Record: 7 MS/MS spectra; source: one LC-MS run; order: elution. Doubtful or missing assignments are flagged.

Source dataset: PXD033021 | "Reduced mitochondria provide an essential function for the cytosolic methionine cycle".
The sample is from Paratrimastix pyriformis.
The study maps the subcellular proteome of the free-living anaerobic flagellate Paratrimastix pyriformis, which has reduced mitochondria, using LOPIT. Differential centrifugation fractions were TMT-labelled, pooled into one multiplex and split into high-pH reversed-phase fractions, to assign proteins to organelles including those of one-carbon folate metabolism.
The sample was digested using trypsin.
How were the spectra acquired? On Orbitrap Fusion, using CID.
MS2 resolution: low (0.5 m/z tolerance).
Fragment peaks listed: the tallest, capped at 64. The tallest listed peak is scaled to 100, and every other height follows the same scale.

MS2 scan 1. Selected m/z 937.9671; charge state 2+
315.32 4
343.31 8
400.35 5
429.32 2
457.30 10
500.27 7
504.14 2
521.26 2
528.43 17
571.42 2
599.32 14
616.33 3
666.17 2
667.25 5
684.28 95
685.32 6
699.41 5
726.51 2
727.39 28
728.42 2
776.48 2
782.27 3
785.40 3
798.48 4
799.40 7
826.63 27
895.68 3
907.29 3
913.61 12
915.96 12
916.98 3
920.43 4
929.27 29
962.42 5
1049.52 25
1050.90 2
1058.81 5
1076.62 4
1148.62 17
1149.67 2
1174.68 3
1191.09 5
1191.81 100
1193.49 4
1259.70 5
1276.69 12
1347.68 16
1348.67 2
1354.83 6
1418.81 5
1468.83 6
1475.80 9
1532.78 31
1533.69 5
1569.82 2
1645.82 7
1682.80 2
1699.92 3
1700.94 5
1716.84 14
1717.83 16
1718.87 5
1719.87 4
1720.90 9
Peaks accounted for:
521.26	y4
684.28	y5
799.40	y6
962.42	y7
1049.52	y8
1148.62	y9
1276.69	y10
1347.68	y11
1418.81	y12
1475.80	y13
1532.78	y14
343.31	b1
400.35	b2
457.30	b3
528.43	b4
599.32	b5
727.39	b6
826.63	b7
913.61	b8
1076.62	b9
1191.81	b10
1354.83	b11
1468.83	b12
1569.82	b13
1700.94	b14
1259.70	y10-NH3
895.68	b8-H2O
1058.81	b9-H2O
1174.68	b10-NH3
1682.80	b14-H2O
315.32	a1
429.32	a3
571.42	a5
929.27	p-H2O^2
685.32	y5 isotope
728.42	b6 isotope
1149.67	y9 isotope
1348.67	y11 isotope
1533.69	y14 isotope
Proposed peptide: [+229.1629]-LGGAAQVSYDYNTMR
Conf.: 0.99

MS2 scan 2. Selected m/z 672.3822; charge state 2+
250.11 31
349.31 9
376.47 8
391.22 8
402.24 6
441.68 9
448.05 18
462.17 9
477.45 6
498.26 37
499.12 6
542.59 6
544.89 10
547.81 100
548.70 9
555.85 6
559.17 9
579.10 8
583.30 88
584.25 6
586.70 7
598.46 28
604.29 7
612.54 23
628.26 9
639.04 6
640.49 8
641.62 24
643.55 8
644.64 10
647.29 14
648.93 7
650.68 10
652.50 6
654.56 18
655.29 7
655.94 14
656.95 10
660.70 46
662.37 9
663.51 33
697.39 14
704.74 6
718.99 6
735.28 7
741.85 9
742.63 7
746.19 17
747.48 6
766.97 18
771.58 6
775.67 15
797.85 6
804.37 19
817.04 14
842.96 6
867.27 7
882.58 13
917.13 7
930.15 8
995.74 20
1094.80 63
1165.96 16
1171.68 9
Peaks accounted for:
250.11	y2
349.31	y3
462.17	y4
647.29	y6
746.19	y7
402.24	b2
598.46	b4
697.39	b5
882.58	b7
995.74	b8
1094.80	b9
1165.96	b10
663.51	p-H2O^2
Proposed peptide: [+229.1629]-ATPVVGQLVAC[+57.0215]
Conf.: 0.99

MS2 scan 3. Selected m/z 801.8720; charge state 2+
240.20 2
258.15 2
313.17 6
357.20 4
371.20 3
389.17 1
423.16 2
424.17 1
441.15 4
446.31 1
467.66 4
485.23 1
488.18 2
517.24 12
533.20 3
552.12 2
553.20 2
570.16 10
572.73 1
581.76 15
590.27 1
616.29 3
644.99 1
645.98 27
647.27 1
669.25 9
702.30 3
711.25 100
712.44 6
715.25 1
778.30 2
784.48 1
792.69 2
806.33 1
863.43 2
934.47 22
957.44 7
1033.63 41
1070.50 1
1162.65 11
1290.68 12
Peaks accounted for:
313.17	y2
441.15	y3
570.16	y4
669.25	y5
957.44	y8
446.31	b2
533.20	b3
863.43	b6
934.47	b7
1033.63	b8
1162.65	b9
1290.68	b10
423.16	y3-H2O
552.12	y4-H2O
778.30	a5
Proposed peptide: [+229.1629]-DTSLC[+57.0215]GAVEQMY
Conf.: 0.99

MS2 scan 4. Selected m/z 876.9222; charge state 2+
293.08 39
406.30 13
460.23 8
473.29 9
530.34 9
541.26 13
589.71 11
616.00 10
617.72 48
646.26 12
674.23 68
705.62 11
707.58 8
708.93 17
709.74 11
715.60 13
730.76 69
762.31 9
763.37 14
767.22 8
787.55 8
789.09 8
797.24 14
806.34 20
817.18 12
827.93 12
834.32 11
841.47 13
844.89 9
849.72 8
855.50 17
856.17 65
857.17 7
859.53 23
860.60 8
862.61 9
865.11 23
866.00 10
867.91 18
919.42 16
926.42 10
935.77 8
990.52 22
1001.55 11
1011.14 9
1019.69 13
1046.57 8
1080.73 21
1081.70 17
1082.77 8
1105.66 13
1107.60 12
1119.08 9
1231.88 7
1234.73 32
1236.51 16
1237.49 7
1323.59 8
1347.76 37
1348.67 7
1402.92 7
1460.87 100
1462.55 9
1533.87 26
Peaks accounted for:
293.08	y2
406.30	y3
763.37	y6
834.32	y7
1107.60	y9
1236.51	y10
1323.59	y11
646.26	b4
806.34	b5
919.42	b6
990.52	b7
1105.66	b8
1234.73	b9
1347.76	b10
1460.87	b11
867.91	p-H2O^2
1237.49	y10 isotope
1348.67	b10 isotope
Proposed peptide: [+229.1629]-TVSEC[+57.0215]LADELINC[+57.0215]
Conf.: 0.99

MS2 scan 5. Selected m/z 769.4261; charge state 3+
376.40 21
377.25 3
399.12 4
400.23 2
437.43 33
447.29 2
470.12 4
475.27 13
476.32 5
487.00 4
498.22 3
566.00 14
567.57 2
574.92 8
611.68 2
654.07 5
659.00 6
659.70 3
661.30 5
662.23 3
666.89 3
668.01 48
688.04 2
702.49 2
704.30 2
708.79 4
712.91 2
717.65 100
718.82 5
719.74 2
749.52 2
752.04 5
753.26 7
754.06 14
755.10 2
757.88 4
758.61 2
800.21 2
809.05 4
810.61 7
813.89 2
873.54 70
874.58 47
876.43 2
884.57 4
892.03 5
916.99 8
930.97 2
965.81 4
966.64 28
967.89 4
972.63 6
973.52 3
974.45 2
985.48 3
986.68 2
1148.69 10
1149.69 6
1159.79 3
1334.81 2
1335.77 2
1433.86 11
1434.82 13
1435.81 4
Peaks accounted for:
376.40	y1
475.27	y2
873.54	y5
437.43	y5^2
972.63	y6
487.00	y6^2
884.57	b7
985.48	b8
1148.69	b9
574.92	b9^2
1334.81	b10
668.01	b10^2
1433.86	b11
717.65	b11^2
566.00	b9-H2O^2
377.25	y1 isotope
476.32	y2 isotope
874.58	y5 isotope
973.52	y6 isotope
986.68	b8 isotope
1149.69	b9 isotope
1335.77	b10 isotope
Proposed peptide: [+229.1629]-LVANN[+0.9840]AATYWVPDWVK[+229.1629]
Conf.: 0.45
Could also be: [+229.1629]-LVAN[+0.9840]NAATYWVPDWVK[+229.1629] - 0.45
Localization is not certain.

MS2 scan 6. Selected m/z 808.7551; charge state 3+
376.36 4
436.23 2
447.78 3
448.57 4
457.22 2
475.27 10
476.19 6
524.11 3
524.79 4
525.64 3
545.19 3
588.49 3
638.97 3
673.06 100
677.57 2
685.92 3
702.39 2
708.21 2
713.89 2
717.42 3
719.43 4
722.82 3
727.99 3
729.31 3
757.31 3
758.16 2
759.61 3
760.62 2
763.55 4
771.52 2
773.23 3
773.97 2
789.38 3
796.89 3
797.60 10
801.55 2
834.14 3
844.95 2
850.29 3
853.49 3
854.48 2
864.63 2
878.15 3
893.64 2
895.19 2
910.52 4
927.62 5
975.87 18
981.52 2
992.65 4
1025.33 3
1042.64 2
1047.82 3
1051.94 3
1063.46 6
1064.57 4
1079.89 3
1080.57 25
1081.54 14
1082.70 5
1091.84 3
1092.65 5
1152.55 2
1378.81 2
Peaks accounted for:
376.36	y1
475.27	y2
588.49	y3
1047.82	y7
673.06	y10^2
719.43	b5
981.52	b7
1080.57	b8
975.87	b16^2
1081.54	b8 isotope
Proposed peptide: FNYFFFDVPAEPTFNLVK[+229.1629]
Conf.: 0.99

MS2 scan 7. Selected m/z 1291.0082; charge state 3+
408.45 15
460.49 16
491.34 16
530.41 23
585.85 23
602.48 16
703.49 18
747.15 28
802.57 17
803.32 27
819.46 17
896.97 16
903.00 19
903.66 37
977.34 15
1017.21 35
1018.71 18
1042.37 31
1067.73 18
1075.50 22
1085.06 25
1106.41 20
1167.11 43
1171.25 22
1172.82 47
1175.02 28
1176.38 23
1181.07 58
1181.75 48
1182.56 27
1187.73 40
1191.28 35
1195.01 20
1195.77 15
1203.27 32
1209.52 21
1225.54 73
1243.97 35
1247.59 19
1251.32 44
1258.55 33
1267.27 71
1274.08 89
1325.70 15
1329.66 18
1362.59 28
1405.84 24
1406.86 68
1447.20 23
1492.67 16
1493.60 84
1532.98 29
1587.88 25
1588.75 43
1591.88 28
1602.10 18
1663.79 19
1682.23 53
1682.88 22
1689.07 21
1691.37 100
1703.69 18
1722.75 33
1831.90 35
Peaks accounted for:
491.34	y4
1075.50	y10
1176.38	y11
1362.59	b10
1691.37	b25^2
1195.01	b27^3
Proposed peptide: [+229.1629]-SSTDNRMLDLLWNK[+229.1629]YWVNTLSSSPLMANR
Conf.: 0.15
Could also be: [+229.1629]-FIINPGSATGAFSPM[+15.9949]TPDAC[+57.0215]PTFLLMDIQGPK[+229.1629] selected as M+2 - 0.10; [+229.1629]-FIINPGSATGAFSPMTPDAC[+57.0215]PTFLLM[+15.9949]DIQGPK[+229.1629] selected as M+2 - 0.05